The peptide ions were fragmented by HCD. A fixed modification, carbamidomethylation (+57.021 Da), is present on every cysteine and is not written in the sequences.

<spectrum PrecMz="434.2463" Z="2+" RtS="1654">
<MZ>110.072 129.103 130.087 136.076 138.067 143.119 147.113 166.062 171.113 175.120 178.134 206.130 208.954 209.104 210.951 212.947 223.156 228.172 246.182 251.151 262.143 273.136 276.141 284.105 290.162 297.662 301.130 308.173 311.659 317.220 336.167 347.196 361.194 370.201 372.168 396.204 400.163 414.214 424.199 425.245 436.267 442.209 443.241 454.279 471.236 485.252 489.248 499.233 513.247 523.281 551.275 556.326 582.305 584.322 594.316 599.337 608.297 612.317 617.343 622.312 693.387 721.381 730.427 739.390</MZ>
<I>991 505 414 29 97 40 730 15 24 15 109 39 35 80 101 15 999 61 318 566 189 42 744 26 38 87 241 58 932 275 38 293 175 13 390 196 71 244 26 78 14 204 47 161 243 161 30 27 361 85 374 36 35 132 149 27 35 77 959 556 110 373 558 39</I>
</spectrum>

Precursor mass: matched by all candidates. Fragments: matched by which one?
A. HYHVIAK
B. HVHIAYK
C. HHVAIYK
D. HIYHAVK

D

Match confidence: 99%
Marked peaks: 110.072 (imm(H)); 129.103 (y1-H2O); 130.087 (y1-NH3); 136.076 (imm(Y)); 143.119 (internal-AV-CO); 147.113 (y1); 171.113 (internal-AV); 209.104 (internal-HA); 223.156 (a2); 228.172 (y2-H2O); 246.182 (y2); 251.151 (b2); 273.136 (internal-YH-CO); 276.141 (b4++); 301.130 (internal-YH); 308.173 (internal-HAV); 311.659 (b5++); 317.220 (y3); 361.194 (b6++); 372.168 (internal-YHA); 396.204 (b3-H2O); 414.214 (b3); 425.245 (prec-H2O++); 436.267 (y4-H2O); 454.279 (y4); 471.236 (internal-YHAV); 485.252 (internal-IYHA); 523.281 (a4); 551.275 (b4); 594.316 (a5); 617.343 (y5); 622.312 (b5); 693.387 (a6); 721.381 (b6); 730.427 (y6)